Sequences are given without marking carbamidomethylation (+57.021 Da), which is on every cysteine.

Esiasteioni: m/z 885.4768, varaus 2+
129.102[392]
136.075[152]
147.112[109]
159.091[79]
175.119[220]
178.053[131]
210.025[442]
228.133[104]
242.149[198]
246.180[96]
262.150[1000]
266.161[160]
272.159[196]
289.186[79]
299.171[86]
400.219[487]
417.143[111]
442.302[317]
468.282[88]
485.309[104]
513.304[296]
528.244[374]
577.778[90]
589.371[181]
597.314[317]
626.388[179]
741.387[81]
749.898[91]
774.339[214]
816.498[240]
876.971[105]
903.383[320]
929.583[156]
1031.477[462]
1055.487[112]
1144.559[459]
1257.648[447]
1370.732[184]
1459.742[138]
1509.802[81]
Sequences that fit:
- TGIQILLKEYSFDSR (prob. 99%)
Formula: C80H128N20O25; Monoisotopic mass: 1768.9359 Da; Precursor error: +1.7 ppm; Explained intensity: 58%; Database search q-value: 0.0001; Source protein: Clustered mitochondria protein homolog (Cluh, Q5SW19); Residues: 939-953; Species: Mus musculus; Neutral mass: 1768.939 Da
Explained peaks:
136.075: Y immonium
175.119: y1
242.149: int IQ
262.150: y2
272.159: b3
299.171: int GIQ
400.219: b4
485.309: a5
513.304: b5
626.388: b6
741.387: y12-NH3^2
749.898: y12^2
774.339: y6
876.971: precursor-NH3^2
903.383: y7
1031.477: y8
1144.559: y9
1257.648: y10
1370.732: y11

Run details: Species listed for the study: Homo sapiens and Mus musculus. The digest was prepared with trypsin. MS instrument: Q Exactive.